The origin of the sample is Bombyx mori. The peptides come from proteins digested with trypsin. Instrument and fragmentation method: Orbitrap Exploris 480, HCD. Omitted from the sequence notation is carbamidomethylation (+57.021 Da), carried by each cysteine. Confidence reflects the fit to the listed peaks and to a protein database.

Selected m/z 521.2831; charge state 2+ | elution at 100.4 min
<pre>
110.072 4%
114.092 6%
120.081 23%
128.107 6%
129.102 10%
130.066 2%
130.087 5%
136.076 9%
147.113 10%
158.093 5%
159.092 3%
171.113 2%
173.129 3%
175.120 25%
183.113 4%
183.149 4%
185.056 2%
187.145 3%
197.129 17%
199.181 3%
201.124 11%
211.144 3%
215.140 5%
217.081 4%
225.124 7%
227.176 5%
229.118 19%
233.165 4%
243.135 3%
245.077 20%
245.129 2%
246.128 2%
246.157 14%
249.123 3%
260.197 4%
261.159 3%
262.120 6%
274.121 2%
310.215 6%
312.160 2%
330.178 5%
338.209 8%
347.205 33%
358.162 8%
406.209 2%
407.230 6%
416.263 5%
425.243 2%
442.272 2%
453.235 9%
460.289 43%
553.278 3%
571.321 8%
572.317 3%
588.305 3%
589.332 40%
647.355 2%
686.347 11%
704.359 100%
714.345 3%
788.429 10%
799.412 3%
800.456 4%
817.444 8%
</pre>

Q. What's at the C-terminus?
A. R (arginine).

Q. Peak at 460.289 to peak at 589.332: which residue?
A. The residue mass of glutamate (E) is 129.043, which matches the gap of 129.043.

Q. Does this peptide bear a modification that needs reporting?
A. Yes (cyclisation to pyroglutamate on the N-terminus).

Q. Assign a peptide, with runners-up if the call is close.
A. [Gln->pyro-Glu]-QLIDELTAR
Chance of being right: 99%
Alternatives: none in contention

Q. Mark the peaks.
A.
y1	175.120
y2	246.157
y3	347.205
y4	460.289
y5	589.332
y6	704.359
y7	817.444
b2	225.124
b3	338.209
b4	453.235
y1-NH3	158.093
y3-NH3	330.178
y5-H2O	571.321
y6-H2O	686.347
a2	197.129
a3	310.215
a4	425.243
int. LT-CO	187.145
int. LI-CO	199.181
int. ID-CO	201.124
int. LT	215.140
int. DE-CO	217.081
int. LI	227.176
int. ID	229.118
int. EL	243.135
int. DE	245.077
int. IDE	358.162